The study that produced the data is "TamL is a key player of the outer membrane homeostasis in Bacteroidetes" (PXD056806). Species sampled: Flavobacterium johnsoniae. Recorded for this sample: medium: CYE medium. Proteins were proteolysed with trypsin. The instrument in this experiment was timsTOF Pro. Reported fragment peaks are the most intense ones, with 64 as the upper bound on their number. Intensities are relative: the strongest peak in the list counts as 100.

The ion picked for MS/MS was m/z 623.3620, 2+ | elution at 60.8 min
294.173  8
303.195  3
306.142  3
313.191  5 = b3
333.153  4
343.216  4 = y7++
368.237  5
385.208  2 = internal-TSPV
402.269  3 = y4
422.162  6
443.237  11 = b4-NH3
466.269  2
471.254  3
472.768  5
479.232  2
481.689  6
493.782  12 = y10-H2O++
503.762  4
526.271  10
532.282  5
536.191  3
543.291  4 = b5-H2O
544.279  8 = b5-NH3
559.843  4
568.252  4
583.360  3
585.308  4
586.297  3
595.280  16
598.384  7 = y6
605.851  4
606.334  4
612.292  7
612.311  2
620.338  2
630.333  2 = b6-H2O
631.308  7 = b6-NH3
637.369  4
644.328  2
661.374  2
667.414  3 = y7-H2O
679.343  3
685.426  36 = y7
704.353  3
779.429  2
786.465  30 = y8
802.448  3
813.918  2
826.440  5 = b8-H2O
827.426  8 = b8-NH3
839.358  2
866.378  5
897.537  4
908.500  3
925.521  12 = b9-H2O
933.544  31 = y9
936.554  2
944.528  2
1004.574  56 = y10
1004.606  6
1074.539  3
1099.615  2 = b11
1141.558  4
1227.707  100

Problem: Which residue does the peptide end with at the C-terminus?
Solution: K, that is, lysine.

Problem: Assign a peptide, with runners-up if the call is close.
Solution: QIAFTSPVVVGK
Estimated confidence: 99%

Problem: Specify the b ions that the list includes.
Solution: b3 and b11.

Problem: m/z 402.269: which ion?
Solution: m/z 402.269, ion y4, the last 4 residues (VVGK), charge 1+.